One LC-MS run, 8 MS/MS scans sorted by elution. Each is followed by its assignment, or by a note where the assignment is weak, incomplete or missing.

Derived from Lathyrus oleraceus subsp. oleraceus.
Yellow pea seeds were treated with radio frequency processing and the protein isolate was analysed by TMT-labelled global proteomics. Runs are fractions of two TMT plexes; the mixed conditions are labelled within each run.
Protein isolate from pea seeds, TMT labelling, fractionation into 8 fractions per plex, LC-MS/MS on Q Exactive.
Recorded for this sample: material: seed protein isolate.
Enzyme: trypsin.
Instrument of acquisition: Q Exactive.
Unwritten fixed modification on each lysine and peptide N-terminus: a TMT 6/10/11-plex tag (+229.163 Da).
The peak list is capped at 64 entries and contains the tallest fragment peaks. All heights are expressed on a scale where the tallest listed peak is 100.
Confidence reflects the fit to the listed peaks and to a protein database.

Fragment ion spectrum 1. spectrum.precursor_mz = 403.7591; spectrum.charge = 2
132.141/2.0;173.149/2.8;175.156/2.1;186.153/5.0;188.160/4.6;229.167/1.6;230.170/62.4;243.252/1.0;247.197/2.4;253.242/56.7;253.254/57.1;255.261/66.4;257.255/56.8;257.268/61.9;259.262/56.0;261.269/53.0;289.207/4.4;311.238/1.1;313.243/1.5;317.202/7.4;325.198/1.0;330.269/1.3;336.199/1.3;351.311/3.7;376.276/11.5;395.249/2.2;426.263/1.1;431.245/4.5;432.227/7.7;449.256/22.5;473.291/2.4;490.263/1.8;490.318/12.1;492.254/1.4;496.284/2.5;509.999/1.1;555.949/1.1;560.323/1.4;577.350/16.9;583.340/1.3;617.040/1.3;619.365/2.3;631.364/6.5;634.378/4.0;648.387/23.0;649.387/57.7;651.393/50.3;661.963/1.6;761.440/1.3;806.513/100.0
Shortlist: unassigned

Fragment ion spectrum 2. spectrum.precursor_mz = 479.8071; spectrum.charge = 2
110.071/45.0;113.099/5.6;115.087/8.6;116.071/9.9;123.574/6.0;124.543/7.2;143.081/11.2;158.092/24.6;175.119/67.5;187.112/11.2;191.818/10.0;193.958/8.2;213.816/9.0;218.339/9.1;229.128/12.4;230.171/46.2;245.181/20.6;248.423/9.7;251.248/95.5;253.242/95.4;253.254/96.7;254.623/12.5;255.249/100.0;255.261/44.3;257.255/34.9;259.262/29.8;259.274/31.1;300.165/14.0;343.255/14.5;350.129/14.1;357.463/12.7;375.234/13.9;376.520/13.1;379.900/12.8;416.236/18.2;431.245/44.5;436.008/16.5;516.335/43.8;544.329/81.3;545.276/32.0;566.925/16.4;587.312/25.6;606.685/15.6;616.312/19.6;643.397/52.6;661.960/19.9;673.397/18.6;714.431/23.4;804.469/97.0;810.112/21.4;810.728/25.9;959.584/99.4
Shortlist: not identified

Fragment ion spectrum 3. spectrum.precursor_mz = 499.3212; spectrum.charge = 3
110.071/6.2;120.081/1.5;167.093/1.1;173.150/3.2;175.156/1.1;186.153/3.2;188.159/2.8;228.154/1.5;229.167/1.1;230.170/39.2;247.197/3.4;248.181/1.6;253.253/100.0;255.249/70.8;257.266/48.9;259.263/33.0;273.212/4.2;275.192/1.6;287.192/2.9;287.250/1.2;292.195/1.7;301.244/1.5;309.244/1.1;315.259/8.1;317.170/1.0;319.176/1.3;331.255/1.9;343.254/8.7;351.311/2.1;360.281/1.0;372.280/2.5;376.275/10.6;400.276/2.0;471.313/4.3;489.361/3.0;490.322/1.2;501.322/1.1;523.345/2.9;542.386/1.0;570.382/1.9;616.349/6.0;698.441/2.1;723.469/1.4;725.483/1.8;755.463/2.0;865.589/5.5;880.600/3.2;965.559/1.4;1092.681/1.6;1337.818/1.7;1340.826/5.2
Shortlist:
* GLTDKFK (confidence 90%)
Modified residues: only the fixed ones; Backbone bonds with an ion: 6 of 6
Explained peaks:
m/z 376.275: y1
m/z 523.345: y2
m/z 880.600: y3
m/z 287.192: b1
m/z 400.276: b2
m/z 501.322: b3
m/z 616.349: b4
m/z 372.280: a2
m/z 120.081: F immonium
m/z 230.170: tag ion

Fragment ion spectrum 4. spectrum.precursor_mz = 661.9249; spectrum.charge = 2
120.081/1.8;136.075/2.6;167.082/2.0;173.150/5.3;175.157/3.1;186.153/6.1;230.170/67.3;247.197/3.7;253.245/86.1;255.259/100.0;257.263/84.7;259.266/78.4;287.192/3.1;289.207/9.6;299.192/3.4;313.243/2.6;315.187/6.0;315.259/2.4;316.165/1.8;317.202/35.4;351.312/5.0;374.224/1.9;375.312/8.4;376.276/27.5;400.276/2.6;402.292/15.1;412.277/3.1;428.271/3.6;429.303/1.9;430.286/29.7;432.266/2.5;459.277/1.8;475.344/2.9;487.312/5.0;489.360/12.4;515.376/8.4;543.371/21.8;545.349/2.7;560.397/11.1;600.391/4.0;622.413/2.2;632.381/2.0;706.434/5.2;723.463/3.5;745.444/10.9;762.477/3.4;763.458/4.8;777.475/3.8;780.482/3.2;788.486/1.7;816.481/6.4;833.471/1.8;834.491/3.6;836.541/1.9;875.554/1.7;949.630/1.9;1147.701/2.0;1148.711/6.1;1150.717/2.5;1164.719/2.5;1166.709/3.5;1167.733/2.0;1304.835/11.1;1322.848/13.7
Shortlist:
* GSLLSFLK (confidence 85%)
* something unlisted (confidence 15%)
Modified residues: only the fixed ones; Backbone bonds with an ion: 6 of 7
Explained peaks:
m/z 376.276: y1
m/z 489.360: y2
m/z 723.463: y4
m/z 836.541: y5
m/z 949.630: y6
m/z 287.192: b1
m/z 374.224: b2
m/z 487.312: b3
m/z 600.391: b4
m/z 834.491: b6
m/z 706.434: y4-NH3
m/z 816.481: b6-H2O
m/z 1322.848: precursor
m/z 120.081: F immonium
m/z 230.170: tag ion

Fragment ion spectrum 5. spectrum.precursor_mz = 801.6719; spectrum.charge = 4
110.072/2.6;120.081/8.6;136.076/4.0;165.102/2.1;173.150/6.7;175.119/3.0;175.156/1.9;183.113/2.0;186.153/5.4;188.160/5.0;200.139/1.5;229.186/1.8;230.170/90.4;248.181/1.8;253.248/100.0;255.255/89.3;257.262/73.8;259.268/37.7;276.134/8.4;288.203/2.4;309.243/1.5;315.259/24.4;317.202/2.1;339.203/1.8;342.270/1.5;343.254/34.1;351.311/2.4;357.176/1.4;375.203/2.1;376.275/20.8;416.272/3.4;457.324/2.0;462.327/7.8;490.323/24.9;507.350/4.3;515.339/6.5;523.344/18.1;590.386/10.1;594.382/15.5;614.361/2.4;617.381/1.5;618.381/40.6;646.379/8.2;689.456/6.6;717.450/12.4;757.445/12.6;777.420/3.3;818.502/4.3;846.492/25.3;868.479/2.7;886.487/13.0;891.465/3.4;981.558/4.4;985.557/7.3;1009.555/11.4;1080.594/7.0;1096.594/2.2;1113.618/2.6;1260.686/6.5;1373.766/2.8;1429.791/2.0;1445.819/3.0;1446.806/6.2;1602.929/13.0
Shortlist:
* SVVMMNLQNPLQVSVYGEHAYPATVAR (confidence 30%)
* something unlisted (confidence 70%)
Explained peaks:
m/z 175.119: y1
m/z 614.361: y6
m/z 317.202: b1
m/z 416.272: b2
m/z 515.339: b3
m/z 646.379: b4
m/z 777.420: b5
m/z 891.465: b6
m/z 110.072: H immonium
m/z 136.076: Y immonium
m/z 230.170: tag ion
Looks chimeric with: LFQVEYAFK (2+), giving y1 376.275, b2 490.323, y2 523.344, y3 594.382, b3 618.381, b4 717.450, y4 757.445, b5 846.492, y5 886.487, y6 985.557, b6 1009.555, b7 1080.594, y7 1113.618, y8 1260.686

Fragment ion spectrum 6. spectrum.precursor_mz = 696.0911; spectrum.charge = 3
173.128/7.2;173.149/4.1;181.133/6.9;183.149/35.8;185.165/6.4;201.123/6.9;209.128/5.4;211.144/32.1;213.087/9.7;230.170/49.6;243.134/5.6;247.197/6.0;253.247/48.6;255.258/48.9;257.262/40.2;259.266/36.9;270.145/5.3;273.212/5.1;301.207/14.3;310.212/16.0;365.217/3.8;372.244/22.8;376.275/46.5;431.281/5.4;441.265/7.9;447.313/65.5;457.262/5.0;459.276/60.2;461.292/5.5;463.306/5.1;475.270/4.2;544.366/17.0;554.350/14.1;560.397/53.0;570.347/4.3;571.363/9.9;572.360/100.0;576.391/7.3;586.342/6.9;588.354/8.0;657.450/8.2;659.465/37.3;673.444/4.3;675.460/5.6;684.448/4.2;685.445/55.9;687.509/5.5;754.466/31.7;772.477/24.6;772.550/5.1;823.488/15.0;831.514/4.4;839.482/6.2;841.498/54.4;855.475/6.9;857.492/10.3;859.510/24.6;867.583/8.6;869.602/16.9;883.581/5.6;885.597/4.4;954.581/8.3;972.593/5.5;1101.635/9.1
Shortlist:
* GVDIKATNGDLPAK (confidence 65%)
* something unlisted (confidence 35%)
Explained peaks:
m/z 376.275: y1
m/z 447.313: y2
m/z 544.366: y3
m/z 657.450: y4
m/z 772.477: y5
m/z 572.360: b7++
m/z 754.466: y5-H2O
m/z 685.445: VDIK internal
m/z 230.170: tag ion

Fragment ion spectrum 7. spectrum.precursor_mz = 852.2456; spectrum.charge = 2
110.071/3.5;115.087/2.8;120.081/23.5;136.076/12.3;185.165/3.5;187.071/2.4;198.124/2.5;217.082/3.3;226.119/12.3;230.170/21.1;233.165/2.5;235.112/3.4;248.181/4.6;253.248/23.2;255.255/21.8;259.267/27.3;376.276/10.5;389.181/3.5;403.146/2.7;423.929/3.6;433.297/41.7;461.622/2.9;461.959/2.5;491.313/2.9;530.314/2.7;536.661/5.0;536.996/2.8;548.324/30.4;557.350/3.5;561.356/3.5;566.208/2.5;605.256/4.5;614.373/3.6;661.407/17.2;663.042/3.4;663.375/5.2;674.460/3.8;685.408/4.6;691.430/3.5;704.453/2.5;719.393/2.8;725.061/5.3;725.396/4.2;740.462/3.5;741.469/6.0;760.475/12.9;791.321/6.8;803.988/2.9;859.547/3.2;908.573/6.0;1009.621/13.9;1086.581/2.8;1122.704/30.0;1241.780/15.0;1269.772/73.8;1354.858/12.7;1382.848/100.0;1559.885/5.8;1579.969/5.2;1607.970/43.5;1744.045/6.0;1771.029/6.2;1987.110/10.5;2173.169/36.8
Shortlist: no peptide assigned

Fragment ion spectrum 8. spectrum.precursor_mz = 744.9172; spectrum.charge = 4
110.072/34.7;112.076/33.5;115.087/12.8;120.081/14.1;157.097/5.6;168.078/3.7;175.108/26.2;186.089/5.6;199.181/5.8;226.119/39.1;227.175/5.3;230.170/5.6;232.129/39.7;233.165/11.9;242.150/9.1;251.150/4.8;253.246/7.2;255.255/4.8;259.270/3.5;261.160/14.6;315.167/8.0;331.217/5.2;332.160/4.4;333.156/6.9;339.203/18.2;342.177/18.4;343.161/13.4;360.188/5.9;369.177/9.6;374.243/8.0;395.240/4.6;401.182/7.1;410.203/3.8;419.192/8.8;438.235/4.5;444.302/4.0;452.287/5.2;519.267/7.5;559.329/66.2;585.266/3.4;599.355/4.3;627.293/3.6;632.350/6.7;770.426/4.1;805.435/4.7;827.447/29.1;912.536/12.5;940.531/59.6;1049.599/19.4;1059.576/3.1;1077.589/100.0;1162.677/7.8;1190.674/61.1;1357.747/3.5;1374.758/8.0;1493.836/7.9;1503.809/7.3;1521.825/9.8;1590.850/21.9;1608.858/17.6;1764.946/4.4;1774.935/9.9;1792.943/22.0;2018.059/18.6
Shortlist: not identified